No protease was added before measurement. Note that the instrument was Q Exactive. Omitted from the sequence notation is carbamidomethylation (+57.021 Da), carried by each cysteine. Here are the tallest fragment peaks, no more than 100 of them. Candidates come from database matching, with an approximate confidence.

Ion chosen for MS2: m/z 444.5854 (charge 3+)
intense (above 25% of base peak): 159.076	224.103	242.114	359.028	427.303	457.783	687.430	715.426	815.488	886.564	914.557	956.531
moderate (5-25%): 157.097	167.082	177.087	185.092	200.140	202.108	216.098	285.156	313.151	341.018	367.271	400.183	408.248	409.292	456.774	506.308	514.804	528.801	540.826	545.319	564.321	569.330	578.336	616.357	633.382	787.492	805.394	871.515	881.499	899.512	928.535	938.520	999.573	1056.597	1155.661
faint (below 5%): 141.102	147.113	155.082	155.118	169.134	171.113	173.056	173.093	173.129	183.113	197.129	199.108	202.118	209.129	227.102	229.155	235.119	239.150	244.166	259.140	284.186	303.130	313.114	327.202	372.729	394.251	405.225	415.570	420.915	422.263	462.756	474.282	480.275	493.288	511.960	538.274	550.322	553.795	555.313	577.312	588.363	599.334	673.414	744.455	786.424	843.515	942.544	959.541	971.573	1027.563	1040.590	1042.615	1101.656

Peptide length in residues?
14 residues.

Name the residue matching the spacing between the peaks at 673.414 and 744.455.
The residue mass of alanine (A) is 71.037, which matches the gap of 71.041.

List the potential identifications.
AKGLFRAAVPSGAS (almost certain, 99%)

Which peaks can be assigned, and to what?
ion	m/z
y2	177.087
b2	200.140
b6	673.414
b7	744.455
b7++	372.729
b8	815.488
b8++	408.248
b9	914.557
b9++	457.783
b10++	506.308
b12	1155.661
b12++	578.336
y2-H2O	159.076
y3-H2O	216.098
y4-H2O	303.130
y5-H2O	400.183
b2-NH3	183.113
b3-H2O	239.150
b12-H2O++	569.330
a8	787.492
a9	886.564
int(PSG-H2O)	224.103
int(PSG)	242.114
int(PSGA)	313.151
int(GLFR)	474.282

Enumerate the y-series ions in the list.
y2.